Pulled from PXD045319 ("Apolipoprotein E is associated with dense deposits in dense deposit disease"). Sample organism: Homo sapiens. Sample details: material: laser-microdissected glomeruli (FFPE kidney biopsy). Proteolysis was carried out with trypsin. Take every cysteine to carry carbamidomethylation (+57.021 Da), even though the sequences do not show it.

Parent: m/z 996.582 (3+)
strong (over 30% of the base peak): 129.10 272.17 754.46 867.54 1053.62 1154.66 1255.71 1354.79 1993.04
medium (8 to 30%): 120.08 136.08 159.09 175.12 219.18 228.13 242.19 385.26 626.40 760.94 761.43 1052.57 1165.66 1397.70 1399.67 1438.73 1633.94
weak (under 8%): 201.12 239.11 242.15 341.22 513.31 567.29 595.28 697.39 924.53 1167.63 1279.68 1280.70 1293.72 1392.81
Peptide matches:
1) LKPEIKDVIEQLNLVTTWLQLQIPR (very high, 98%)
Mods: none; Elemental formula: C138H231N35O38; Theoretical neutral mass: 2986.7219 Da; Explained intensity: 62%; Bonds covered: 14 of 24; Species: Homo sapiens; Residues whose order the peaks leave open: L1-K2, P3-Q11, L12-N13
Explained peaks: {"y1": 175.12, "y2": 272.17, "y3": 385.26, "y4": 513.31, "y5": 626.40, "y6": 754.46, "y7": 867.54, "y8": 1053.62, "y9": 1154.66, "y10": 1255.71, "y11": 1354.79, "b2": 242.19, "b11": 1293.72, "b13^2": 760.94, "b14": 1633.94, "int. VT": 201.12, "int. LN": 228.13, "int. LNL": 341.22, "W immonium": 159.09, "b13^2 iso1": 761.43}